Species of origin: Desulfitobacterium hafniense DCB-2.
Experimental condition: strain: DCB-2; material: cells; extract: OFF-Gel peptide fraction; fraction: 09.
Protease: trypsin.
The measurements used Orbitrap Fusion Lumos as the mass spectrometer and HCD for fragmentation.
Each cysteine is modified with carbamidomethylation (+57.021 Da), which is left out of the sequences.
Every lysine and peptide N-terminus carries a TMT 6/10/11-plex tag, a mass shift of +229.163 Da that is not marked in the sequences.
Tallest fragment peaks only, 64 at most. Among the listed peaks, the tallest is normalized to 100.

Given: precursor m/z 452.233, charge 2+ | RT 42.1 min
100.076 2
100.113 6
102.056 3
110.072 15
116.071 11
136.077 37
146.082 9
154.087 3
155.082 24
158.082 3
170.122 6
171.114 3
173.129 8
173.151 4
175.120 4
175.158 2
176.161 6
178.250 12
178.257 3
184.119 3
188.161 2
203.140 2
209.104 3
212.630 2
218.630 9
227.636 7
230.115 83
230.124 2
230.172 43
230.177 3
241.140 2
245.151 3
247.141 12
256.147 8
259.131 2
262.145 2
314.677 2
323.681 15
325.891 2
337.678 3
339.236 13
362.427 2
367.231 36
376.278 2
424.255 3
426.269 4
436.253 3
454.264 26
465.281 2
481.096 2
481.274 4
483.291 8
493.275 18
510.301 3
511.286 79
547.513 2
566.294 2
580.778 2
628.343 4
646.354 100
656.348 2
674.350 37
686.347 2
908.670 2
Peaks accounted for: 110.072 = immonium H, 136.077 = immonium Y, 155.082 = int PG, 230.115 = y3, 230.172 = intact tag, 337.678 = b4^2, 339.236 = a1, 367.231 = b1, 426.269 = a2, 436.253 = b2-18, 454.264 = b2, 483.291 = a3, 493.275 = b3-18, 511.286 = b3, 646.354 = a4, 674.350 = b4
Rank 1: HSGYPGG, leaning
Neutral mass: 902.451 Da